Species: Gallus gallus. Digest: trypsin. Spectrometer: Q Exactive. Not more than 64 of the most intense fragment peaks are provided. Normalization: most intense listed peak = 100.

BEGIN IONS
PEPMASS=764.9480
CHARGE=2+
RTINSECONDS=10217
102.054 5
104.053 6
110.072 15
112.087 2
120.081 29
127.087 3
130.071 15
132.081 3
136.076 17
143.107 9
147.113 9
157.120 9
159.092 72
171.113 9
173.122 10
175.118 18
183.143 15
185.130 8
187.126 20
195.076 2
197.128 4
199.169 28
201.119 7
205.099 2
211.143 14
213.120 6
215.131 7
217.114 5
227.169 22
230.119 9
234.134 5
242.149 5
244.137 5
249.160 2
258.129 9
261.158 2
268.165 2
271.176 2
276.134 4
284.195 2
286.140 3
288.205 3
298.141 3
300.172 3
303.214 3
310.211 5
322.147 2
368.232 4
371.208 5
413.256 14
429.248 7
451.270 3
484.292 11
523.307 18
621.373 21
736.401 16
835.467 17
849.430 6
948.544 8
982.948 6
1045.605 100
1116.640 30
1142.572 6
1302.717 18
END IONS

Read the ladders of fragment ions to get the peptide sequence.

The precursor m/z of 764.9480 at charge 2+ translates to a neutral mass of 1527.881 Da.

y ladder, read from the C-terminal end, beginning with water plus a proton (19.018):
y1 175.118: +156.100 = R
y2 288.205: +113.087 = L/I
y3 451.270: +163.065 = Y
y5 621.373: +170.103 = a mass that would fit A + V, or G + L/I
y6 736.401: +115.028 = D
y7 835.467: +99.066 = V
y8 948.544: +113.077 = L/I
y9 1045.605: +97.061 = P
y10 1116.640: +71.035 = A
y11 1302.717: +186.077 = W
Subtracting the last y ion from MH+: 226.17 = possibly L/I + L/I

b series, reading in from the N-terminus, initial value a proton (1.007):
b ion 413.256: +412.249 = residues left unassigned
b ion 484.292: +71.036 = A

Partial sequence: {226.17}WAPLVD{170.103}YLR. Mass does not tell L from I, so L stands for either.

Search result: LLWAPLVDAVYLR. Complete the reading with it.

- LL: calculated 226.168, observed 226.17
- AV: calculated 170.106, observed 170.103
Whole peptide: calculated 1527.881 Da, measured 1527.881.

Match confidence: 0.99
Peaks accounted for:
* 175.118 = y1 +R
* 288.205 = y2 +L
* 451.270 = y3 +Y
* 621.373 = y5 +AV
* 736.401 = y6 +D
* 835.467 = y7 +V
* 948.544 = y8 +L
* 1045.605 = y9 +P
* 523.307 = y9++
* 1116.640 = y10 +A
* 1302.717 = y11 +W
* 413.256 = b3 +LLW
* 484.292 = b4 +A
* 271.176 = y2-NH3
* 171.113 = int. AV
* 211.143 = int. PL
* 286.140 = int. VDA
* 300.172 = int. LW
* 310.211 = int. PLV
* 371.208 = int. LWA
* 112.087 = imm(R-NH3)
* 136.076 = imm(Y)
* 159.092 = imm(W)